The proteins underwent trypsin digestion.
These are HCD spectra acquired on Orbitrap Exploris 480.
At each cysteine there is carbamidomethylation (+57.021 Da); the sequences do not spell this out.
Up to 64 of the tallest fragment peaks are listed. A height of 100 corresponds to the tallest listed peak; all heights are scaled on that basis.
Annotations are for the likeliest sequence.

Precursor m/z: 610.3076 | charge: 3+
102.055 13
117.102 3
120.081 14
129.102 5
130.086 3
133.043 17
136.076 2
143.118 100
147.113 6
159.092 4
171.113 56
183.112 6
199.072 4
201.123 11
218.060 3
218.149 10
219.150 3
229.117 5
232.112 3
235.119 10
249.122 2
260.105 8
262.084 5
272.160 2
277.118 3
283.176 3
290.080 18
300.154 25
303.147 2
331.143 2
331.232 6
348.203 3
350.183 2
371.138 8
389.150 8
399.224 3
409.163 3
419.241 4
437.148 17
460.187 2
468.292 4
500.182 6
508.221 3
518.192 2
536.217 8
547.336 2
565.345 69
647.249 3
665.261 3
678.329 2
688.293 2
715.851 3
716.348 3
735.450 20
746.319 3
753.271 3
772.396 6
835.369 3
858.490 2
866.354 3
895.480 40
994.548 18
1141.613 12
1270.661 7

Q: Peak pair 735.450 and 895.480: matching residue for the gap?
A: Subtraction gives 160.030, which matches the residue mass of cysteine (C) with carbamidomethylation (160.031).

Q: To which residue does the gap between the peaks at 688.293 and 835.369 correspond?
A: The residue matching the gap of 147.076 is phenylalanine (F), residue mass 147.068.

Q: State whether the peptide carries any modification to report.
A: No, there is none to report.

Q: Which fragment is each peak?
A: y1 +K at 147.113, y2 +A at 218.149, y3 +L at 331.232, y4 +H at 468.292, y5 +P at 565.345, y5++ at 283.176, y7 +GI at 735.450, y8 +C at 895.480, y9 +V at 994.548, y10 +F at 1141.613, y11 +E at 1270.661, y12++ +C at 715.851, b2 +GL at 171.113, b3 +E at 300.154, b4 +V at 399.224, b6 +CE at 688.293, b7 +F at 835.369, y1-H2O at 129.102, y1-NH3 at 130.086, y2-NH3 at 201.123, a2 at 143.118, a3 at 272.160, internal-CG at 218.060, internal-EV at 229.117, internal-VC-CO at 232.112, internal-PH at 235.119, internal-EF-CO at 249.122, internal-VC at 260.105, internal-CE-CO at 262.084, internal-EF at 277.118, internal-CE at 290.080, internal-CGI at 331.143, internal-IPH at 348.203, internal-EVC-H2O at 371.138, internal-EVC at 389.150, internal-PHLA at 419.241, internal-CEF at 437.148, internal-EVCE at 518.192, internal-VCEF at 536.217, immonium E at 102.055, immonium F at 120.081, immonium C(cam) at 133.043, y2 isotope at 219.150, y12++ isotope at 716.348

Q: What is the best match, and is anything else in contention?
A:
  GLEVCEFVCGIPHLAK: 99%

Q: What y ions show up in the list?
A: y1, y2, y3, y4, y5, y7, y8, y9, y10, y11 and y12.